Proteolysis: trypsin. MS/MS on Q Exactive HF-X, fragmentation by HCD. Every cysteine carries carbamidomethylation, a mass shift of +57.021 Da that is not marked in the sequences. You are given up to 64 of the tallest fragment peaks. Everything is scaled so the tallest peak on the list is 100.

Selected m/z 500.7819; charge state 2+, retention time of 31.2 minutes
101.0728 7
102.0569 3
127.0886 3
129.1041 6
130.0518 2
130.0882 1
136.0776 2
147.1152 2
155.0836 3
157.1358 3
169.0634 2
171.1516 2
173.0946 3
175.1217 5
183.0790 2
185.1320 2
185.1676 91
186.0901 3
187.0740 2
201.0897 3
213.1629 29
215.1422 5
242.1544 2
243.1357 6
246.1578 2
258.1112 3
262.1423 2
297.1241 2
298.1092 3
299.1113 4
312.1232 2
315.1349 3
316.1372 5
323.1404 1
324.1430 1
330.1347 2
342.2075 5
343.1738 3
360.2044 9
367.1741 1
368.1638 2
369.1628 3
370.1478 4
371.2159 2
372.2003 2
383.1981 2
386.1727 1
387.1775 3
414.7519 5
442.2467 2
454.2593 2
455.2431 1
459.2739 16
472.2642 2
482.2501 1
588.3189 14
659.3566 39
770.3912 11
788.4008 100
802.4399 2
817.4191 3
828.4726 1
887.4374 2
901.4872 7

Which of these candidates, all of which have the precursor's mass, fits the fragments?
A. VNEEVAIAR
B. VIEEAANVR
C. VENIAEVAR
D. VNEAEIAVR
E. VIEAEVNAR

E, sequence VIEAEVNAR.

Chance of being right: 99%
Explained peaks: y7 (788.4008) | a2 (185.1676) | y6 (659.3566) | b2 (213.1629) | y4 (459.2739) | y5 (588.3189) | y7-H2O (770.3912) | y3 (360.2044) | y8 (901.4872) | internal-IE (243.1357) | y1 (175.1217) | internal-IE-CO (215.1422) | b3 (342.2075) | y3-NH3 (343.1738) | internal-EA (201.0897) | Imm-E (102.0569) | internal-NA (186.0901) | internal-EA-CO (173.0946) | y2 (246.1578) | internal-EA-H2O (183.0790) | internal-EAE-H2O (312.1232) | internal-EAE (330.1347) | y4-NH3 (442.2467)